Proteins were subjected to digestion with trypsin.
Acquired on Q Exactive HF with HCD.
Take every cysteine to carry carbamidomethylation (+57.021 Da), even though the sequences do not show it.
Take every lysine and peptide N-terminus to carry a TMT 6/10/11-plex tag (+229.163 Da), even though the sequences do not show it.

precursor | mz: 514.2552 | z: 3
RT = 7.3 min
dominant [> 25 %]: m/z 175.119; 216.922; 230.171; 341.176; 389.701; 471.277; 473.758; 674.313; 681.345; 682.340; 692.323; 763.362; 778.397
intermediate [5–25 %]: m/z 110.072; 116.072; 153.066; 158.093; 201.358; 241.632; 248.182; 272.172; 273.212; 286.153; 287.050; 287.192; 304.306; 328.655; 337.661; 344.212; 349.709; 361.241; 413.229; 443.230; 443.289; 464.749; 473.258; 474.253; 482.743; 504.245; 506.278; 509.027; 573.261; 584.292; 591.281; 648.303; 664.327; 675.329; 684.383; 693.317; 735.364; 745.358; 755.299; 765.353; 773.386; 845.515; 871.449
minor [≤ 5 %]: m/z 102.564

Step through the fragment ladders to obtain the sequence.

The precursor at m/z 514.2552, charge 3+, has a neutral mass of 1539.744 Da.

y ladder as read from the C-terminus, with water plus a proton (19.018) as the base:
y1 175.119: +156.101 = R
y3 413.229: +238.110 = a gap that could be H + T
y5 584.292: +171.063 = a gap that could be G + N
y6 681.345: +97.053 = P
y7 778.397: +97.052 = P
Step from the final y ion to the whole peptide (MH+): 762.35 = a stretch of undetermined residues

b ions: N-terminus first, starting mass one proton (1.007):
b1 344.212: +343.205 = N with the terminal +229.16
b2 504.245: +160.033 = C(+57.02)
b3 591.281: +87.036 = S
b4 692.323: +101.042 = T
b5 763.362: +71.039 = A

Sequence with mass gaps: NCSTAPP(171.063 Da)(238.110 Da)R.

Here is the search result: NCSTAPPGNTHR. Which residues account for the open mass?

Gap 171.063 -> GN (171.064)
Gap 238.110 -> TH (238.107)
Whole peptide: calculated 1539.742 Da, measured 1539.744.

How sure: very strong
Annotated peaks: 175.119: y1, 413.229: y3, 584.292: y5, 681.345: y6, 341.176: y6^2, 778.397: y7, 389.701: y7^2, 344.212: b1, 504.245: b2, 591.281: b3, 692.323: b4, 763.362: b5, 158.093: y1-NH3, 573.261: b3-H2O, 674.313: b4-H2O, 745.358: b5-H2O, 664.327: a4, 735.364: a5, 110.072: imm. H, 230.171: intact tag